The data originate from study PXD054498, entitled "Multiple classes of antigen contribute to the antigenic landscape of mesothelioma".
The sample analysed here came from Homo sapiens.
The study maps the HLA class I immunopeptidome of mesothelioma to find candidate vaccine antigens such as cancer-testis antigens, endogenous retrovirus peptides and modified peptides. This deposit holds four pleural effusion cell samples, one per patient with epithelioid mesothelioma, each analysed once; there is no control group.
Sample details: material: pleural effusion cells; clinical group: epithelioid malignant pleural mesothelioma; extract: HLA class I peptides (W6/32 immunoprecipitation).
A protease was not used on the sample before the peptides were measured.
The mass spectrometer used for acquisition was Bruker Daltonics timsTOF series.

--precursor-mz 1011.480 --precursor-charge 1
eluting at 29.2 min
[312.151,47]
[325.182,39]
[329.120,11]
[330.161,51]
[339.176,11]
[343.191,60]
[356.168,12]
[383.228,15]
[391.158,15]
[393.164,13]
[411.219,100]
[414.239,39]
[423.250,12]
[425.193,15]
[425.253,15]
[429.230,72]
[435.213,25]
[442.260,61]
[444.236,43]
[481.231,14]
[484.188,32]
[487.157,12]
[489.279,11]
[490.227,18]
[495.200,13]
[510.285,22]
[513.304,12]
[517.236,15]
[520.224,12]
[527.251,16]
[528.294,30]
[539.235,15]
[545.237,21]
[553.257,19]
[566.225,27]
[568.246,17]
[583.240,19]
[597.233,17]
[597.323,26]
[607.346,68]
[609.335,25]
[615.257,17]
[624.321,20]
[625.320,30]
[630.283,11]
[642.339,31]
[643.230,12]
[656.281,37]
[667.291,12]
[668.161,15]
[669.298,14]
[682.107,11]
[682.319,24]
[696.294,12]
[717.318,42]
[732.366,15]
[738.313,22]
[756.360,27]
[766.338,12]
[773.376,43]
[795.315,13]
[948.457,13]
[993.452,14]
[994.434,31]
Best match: VETVVNMGY
Confidence in the match: 99%
Chemical formula: C44H70N10O15S
Theoretical neutral mass: 1010.4743 Da
Intensity explained: 37%
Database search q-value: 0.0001
From protein: Ubiquitin-associated protein 1 (UBAP1, Q9NZ09)
Residues: 396-404
Neutral mass: 1010.473 Da
Matched peaks: 330.161 b3, 411.219 b4-18, 429.230 b4, 484.188 y4, 510.285 b5-18, 528.294 b5, 566.225 y5-17, 583.240 y5, 624.321 b6-18, 625.320 b6-17, 642.339 b6, 682.319 y6, 756.360 b7-17, 766.338 y7-17, 773.376 b7, 993.452 parent-18, 994.434 parent-17